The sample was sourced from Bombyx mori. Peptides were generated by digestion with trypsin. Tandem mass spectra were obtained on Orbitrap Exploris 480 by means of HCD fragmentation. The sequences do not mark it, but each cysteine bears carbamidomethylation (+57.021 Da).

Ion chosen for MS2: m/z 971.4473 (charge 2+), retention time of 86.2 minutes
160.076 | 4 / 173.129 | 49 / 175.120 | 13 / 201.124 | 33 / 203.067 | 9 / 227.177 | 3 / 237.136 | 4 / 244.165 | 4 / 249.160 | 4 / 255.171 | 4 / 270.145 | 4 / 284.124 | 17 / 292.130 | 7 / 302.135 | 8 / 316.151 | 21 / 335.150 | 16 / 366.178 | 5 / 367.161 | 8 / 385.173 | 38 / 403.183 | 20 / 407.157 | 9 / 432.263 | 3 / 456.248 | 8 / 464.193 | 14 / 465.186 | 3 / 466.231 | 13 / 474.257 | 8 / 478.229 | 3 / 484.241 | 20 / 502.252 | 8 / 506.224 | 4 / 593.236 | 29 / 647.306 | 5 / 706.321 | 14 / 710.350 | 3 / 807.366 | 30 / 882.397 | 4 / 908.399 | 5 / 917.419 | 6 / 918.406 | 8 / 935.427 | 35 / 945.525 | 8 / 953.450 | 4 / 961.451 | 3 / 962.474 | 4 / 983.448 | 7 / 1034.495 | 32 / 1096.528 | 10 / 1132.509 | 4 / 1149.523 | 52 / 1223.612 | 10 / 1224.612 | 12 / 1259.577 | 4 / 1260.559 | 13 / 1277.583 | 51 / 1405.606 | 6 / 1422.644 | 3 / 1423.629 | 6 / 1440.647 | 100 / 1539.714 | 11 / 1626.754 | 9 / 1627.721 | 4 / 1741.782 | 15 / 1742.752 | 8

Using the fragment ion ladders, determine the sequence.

For the precursor at m/z 971.4473 in charge state 2+, the neutral mass is 1940.880 Da.

The y ions, taken from the C-terminus, build up from water plus a proton (19.018):
y1 175.120: +156.102 = R
y2 335.150: +160.030 = C(+57.02)
y3 464.193: +129.043 = E
y4 593.236: +129.043 = E
y5 706.321: +113.085 = L/I
y6 807.366: +101.045 = T
y7 935.427: +128.061 = Q
y8 1034.495: +99.068 = V
y9 1149.523: +115.028 = D
y10 1277.583: +128.060 = Q
y11 1440.647: +163.064 = Y
y12 1539.714: +99.067 = V
y13 1626.754: +87.040 = S
y14 1741.782: +115.028 = D
Delta (MH+ - last y): 200.11 = a mass that would fit L/I + S, or T + V

b series, N-terminal residue first, counted from a proton (1.007):
b2 201.124: +200.117 = a mass that would fit L/I + S, or T + V
b3 316.151: +115.027 = D
b4 403.183: +87.032 = S
b5 502.252: +99.069 = V
b 908.399: +406.147 = an open gap

Together the steps give {200.117}DSVYQDVQTLEECR, with each open stretch written as its mass. L is written for L/I.

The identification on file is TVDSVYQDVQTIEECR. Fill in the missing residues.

- TV: calculated 200.116, observed 200.117
Its calculated mass is 1940.879 Da, and the precursor gives 1940.880.

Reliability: almost certain
Matched peaks: y11 at 1440.65, y9 at 1149.52, y10 at 1277.58, a2 at 173.13, b4-H2O at 385.17, y7 at 935.43, b2 at 201.12, y8 at 1034.50, y6 at 807.37, y4 at 593.24, b3 at 316.15, b4 at 403.18, b5-H2O at 484.24, internal-VDS-H2O at 284.12, y2 at 335.15, y14 at 1741.78, y3 at 464.19, y5 at 706.32, y10-NH3 at 1260.56, y1 at 175.12, y12 at 1539.71, internal-DS at 203.07, internal-YQD at 407.16, y13 at 1626.75, a5 at 474.26, internal-VDS at 302.14, b5 at 502.25, y7-NH3 at 918.41, internal-YQ at 292.13, y11-NH3 at 1423.63, y7-H2O at 917.42, b8 at 908.40, b6-H2O at 647.31, y10-H2O at 1259.58, internal-VYQD at 506.22, y11-H2O at 1422.64, internal-SVYQ at 478.23